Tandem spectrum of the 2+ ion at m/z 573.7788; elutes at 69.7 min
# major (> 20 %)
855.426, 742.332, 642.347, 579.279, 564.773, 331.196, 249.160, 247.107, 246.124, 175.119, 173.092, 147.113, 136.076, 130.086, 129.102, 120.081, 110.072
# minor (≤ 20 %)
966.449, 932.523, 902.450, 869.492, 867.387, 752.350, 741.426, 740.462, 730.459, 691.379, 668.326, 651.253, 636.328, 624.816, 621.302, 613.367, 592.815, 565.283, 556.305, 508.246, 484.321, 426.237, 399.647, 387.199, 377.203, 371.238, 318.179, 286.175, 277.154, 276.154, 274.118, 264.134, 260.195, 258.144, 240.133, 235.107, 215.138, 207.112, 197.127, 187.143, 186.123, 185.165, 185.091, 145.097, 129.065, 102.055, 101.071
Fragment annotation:
147.113 → y1+
276.154 → y2+
377.203 → y3+
508.246 → y4+
579.279 → y5+
855.426 → y7+
129.102 → y1-H2O+
130.086 → y1-NH3+
258.144 → y2-H2O+
274.118 → b2-H2O+
387.199 → b3-H2O+
621.302 → b5-H2O+
752.350 → b6-H2O+
101.071 → a1+
264.134 → a2+
564.773 → p-H2O++
102.055 → Imm-E
136.076 → Imm-Y
Call: QYLYAMTEK
Posterior probability: 99%
Other possibilities: n/a
PTMs: none | Elemental formula: C52H79N11O16S | Monoisotopic mass: 1145.5427 Da | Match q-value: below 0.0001 | Source protein: Plexin-A1 (Plxna1, P70206) | Protein positions: 495-503 | Species: Mus musculus

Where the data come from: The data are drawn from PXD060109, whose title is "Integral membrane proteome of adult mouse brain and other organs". Source species: Mus musculus. Cleavage enzyme: trypsin.